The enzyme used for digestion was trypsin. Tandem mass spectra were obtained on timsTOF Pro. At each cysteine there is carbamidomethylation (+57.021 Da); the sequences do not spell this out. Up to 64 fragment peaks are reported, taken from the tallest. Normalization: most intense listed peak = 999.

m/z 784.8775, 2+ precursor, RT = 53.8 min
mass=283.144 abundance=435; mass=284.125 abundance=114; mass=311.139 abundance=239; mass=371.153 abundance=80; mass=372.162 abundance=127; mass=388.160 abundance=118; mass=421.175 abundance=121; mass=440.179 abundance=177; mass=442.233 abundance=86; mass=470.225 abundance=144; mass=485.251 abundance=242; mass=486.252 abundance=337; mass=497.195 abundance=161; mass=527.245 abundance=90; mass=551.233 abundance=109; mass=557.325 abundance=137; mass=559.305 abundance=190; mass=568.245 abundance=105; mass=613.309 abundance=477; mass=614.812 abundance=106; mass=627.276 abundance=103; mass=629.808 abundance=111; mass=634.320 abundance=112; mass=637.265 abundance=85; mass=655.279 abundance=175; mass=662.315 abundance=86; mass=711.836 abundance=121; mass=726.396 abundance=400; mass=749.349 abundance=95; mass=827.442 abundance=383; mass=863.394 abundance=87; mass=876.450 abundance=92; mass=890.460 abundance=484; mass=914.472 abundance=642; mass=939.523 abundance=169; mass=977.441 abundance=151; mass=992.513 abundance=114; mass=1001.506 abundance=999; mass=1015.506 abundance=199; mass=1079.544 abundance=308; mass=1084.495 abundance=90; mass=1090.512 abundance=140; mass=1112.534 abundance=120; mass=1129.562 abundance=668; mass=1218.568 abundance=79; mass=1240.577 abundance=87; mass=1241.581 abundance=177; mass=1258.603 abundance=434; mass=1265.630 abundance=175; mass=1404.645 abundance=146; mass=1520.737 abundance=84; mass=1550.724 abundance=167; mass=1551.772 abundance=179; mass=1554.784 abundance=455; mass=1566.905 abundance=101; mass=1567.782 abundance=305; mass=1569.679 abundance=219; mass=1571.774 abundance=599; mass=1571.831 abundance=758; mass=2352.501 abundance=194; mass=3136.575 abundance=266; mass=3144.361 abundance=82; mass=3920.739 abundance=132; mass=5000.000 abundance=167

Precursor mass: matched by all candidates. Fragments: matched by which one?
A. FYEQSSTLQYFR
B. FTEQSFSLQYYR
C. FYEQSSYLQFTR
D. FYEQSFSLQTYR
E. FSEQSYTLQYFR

Which one? A, FYEQSSTLQYFR. Matched ions (b and y): 14 for A, 0 for B, 10 for C, 9 for D and 5 for E.

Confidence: 0.99
Matched peaks: 485.25: y3, 613.31: y4, 726.40: y5, 827.44: y6, 914.47: y7, 1001.51: y8, 1129.56: y9, 1258.60: y10, 629.81: y10 2+, 311.14: b2, 440.18: b3, 568.25: b4, 655.28: b5, 1084.50: b9, 1112.53: y9-NH3, 1241.58: y10-NH3, 1404.65: y11-NH3, 637.27: b5-H2O, 283.14: a2, 627.28: a5, 421.18: int(YEQ)